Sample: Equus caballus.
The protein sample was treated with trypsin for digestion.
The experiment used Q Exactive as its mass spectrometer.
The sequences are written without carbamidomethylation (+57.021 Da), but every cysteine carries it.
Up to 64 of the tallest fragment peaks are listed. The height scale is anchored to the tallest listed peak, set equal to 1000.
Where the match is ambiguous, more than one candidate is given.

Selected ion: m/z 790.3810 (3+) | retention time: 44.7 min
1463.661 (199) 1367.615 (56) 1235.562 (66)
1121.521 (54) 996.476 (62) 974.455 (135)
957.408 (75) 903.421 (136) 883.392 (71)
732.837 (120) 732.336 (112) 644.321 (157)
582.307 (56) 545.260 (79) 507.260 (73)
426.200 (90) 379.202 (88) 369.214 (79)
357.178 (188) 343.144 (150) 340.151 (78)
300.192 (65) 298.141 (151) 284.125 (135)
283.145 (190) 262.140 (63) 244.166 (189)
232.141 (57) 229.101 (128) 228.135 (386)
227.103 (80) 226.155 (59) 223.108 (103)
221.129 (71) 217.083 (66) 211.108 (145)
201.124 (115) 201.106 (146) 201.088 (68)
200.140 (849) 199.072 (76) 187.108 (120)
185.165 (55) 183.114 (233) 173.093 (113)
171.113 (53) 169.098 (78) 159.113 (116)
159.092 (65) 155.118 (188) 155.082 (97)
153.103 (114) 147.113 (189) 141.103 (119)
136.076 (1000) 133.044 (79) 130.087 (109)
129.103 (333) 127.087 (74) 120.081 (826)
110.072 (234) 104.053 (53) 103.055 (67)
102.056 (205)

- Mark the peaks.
  y1: 147.113
y3: 379.202
y4: 507.260
y5: 644.321
y7: 903.421
y8: 974.455
y9: 1121.521
y10: 1235.562
y12: 1463.661
y12(2+): 732.336
b2: 228.135
b3: 357.178
y1-H2O: 129.103
y1-NH3: 130.087
b2-NH3: 211.108
b3-NH3: 340.151
b4-H2O: 426.200
a2: 200.140
int. SV-CO: 159.113
int. SV-H2O: 169.098
int. LS-H2O: 183.114
int. SV: 187.108
int. ES-H2O: 199.072
int. PM-CO: 201.106
int. LS: 201.124
int. ES: 217.083
int. PM: 229.101
int. SVL: 300.192
int. PMN: 343.144
imm(E): 102.056
imm(M): 104.053
imm(H): 110.072
imm(F): 120.081
imm(C(cam)): 133.044
imm(Y): 136.076
y12(2+)+i: 732.837

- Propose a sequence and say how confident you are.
  1. NLESVLSYPMNFACVHQTMK [99%]

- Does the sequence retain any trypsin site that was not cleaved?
  Count: 0.